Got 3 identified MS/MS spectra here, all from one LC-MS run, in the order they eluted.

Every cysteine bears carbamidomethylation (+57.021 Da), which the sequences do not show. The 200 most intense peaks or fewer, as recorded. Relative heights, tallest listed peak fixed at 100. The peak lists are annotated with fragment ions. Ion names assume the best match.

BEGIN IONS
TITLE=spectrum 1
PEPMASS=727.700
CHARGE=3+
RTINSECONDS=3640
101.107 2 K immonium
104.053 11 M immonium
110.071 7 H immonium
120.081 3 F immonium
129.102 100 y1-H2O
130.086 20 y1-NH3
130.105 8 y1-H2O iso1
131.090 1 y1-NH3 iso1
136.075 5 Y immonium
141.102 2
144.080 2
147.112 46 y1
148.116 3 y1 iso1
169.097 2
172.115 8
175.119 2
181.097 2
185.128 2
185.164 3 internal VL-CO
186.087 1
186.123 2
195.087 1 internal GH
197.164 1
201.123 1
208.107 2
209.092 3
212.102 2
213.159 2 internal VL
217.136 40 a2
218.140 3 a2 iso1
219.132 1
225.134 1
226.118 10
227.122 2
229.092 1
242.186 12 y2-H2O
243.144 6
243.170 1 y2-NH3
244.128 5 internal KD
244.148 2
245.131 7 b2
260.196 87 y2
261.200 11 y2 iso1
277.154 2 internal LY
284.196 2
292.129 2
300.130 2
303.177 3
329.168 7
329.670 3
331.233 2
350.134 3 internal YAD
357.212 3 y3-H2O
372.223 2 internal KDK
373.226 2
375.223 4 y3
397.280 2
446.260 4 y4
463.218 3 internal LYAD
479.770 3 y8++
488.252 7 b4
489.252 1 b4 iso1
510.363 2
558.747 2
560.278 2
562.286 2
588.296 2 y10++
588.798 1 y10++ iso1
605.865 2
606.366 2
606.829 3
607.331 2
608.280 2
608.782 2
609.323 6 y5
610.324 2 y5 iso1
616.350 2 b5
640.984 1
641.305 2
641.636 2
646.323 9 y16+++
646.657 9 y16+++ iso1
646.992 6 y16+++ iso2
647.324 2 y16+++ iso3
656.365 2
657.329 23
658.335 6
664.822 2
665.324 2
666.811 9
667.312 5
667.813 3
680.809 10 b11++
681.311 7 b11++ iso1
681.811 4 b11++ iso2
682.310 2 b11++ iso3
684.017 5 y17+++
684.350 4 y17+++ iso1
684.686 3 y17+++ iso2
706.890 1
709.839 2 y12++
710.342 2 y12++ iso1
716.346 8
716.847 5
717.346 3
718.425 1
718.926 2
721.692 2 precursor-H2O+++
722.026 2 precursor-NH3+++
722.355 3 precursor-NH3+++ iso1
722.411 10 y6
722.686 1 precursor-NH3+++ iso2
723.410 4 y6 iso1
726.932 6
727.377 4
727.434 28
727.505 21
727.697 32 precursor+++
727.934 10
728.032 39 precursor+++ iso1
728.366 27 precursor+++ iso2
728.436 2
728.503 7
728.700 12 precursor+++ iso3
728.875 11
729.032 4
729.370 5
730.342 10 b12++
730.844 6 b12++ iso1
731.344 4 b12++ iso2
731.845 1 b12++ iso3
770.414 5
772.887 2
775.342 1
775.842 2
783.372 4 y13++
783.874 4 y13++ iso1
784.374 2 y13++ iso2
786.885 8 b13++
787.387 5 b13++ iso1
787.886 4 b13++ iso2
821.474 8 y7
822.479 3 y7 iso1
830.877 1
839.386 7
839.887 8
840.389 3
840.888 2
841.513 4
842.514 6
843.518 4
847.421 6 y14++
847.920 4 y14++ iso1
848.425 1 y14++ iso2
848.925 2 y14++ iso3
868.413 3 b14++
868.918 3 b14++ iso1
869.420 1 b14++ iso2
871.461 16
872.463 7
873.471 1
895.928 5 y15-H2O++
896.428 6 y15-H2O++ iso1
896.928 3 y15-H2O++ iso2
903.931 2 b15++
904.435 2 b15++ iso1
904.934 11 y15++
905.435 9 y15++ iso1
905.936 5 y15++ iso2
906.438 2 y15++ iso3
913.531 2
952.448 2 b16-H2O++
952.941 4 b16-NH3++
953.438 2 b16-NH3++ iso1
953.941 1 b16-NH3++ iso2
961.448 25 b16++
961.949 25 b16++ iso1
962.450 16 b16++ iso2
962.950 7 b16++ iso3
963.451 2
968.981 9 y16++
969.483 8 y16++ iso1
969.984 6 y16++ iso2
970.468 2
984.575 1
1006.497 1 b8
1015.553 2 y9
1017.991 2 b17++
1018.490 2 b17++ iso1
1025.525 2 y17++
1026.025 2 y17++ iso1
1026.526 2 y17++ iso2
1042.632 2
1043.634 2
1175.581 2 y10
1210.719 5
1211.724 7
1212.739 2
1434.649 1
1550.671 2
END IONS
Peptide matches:
  MLKDKFNECGHVLYADIK, high
Formula: C97H153N25O28S2
Monoisotopic mass: 2180.0758 Da
From protein: Heterogeneous nuclear ribonucleoprotein M (HNRNPM, P52272)

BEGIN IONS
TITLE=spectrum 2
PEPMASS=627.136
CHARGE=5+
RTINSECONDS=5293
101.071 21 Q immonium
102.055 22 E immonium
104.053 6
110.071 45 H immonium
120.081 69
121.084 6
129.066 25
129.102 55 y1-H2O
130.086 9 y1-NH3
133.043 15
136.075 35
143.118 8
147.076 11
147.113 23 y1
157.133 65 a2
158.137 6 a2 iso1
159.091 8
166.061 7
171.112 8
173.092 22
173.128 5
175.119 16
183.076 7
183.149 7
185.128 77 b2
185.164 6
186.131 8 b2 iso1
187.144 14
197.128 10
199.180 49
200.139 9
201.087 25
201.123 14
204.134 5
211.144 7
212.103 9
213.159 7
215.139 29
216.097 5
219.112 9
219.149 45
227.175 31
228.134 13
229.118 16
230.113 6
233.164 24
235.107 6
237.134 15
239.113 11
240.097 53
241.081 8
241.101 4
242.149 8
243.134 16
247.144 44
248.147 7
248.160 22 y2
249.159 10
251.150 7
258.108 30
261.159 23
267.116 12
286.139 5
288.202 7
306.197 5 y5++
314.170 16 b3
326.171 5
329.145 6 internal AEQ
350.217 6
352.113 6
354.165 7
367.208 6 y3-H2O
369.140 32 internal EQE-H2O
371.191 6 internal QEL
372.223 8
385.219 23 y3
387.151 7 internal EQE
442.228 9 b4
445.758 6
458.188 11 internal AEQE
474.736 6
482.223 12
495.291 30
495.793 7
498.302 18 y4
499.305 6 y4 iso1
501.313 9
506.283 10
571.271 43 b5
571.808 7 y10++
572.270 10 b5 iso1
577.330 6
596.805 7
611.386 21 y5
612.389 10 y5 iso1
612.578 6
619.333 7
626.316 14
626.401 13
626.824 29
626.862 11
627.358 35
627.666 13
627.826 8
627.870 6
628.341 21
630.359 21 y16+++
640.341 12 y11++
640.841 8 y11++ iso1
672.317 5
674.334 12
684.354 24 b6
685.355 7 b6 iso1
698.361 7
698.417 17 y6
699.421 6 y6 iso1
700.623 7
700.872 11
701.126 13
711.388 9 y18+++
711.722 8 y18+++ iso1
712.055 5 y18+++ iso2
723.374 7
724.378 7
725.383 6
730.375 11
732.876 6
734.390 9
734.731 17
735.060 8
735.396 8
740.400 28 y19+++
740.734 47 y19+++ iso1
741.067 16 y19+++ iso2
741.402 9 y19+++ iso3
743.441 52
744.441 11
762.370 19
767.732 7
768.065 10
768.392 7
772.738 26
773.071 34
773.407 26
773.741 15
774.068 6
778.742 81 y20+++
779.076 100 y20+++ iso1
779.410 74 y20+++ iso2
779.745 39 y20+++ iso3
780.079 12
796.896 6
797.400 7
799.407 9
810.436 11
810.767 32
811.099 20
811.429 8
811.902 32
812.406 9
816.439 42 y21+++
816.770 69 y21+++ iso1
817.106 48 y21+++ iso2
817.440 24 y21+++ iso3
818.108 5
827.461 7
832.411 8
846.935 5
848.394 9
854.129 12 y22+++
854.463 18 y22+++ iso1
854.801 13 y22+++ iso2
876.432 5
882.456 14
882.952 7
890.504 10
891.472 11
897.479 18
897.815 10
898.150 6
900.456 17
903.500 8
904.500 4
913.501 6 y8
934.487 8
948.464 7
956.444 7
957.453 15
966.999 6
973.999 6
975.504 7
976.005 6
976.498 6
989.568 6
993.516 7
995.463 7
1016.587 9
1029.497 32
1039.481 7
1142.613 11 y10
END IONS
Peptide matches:
  LAEQELLDSNERVQLLHTQNTSLIHTK via the M+1 peak, fairly high
Formula: C134H224N40O46
Monoisotopic mass: 3129.6418 Da
From protein: Myosin-3 (MYH3, P11055)

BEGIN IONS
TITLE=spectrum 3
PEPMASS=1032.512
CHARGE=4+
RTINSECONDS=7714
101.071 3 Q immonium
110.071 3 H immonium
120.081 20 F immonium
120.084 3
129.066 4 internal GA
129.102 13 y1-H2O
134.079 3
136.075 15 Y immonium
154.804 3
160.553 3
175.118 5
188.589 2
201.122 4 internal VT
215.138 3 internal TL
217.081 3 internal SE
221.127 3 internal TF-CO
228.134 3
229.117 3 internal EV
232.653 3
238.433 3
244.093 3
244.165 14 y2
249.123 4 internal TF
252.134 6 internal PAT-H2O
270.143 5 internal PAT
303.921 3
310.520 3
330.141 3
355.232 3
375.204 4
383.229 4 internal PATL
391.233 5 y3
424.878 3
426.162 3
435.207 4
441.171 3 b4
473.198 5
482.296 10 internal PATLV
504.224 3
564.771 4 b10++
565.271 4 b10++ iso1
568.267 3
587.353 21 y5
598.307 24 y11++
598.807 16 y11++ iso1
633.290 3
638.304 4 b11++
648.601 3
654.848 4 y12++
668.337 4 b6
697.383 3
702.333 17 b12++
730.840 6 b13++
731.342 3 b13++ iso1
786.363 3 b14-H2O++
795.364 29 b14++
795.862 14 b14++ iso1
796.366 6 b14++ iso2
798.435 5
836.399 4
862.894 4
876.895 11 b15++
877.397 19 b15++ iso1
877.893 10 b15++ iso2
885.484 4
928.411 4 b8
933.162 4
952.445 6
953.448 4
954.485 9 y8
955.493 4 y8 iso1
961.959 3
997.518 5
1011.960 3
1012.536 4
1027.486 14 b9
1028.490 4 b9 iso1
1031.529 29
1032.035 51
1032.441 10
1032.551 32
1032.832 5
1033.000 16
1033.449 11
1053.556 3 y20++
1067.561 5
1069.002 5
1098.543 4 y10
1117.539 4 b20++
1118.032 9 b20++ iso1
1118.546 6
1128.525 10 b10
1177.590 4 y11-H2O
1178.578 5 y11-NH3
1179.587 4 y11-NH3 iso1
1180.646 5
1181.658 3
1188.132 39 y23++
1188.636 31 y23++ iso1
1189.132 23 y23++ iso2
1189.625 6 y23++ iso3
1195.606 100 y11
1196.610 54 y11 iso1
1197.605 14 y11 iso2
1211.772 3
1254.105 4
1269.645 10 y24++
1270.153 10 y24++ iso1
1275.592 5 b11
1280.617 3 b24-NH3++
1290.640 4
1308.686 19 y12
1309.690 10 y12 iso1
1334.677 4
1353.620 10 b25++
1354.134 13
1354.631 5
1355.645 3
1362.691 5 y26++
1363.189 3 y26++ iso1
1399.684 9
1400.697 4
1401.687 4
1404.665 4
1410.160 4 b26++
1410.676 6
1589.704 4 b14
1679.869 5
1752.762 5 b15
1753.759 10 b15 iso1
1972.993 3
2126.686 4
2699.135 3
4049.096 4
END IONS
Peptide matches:
  SSEHKVMEVTFQGEYPATLVSQGAEIIPSGTEHPVFPK, high
Formula: C185H284N46O59S
Monoisotopic mass: 4126.0357 Da
From protein: FMR1-interacting protein NUFIP2 (NUFIP2, Q7Z417)

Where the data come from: Source organism: Homo sapiens. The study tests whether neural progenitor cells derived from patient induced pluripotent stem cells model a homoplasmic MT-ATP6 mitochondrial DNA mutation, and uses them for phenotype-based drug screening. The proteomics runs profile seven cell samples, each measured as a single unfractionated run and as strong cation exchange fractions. The sample: method: strong cation exchange fractionation; extract: strong cation exchange peptide fraction; fraction: SCX fraction X. Proteins were proteolysed with trypsin. The method of fragmentation was HCD.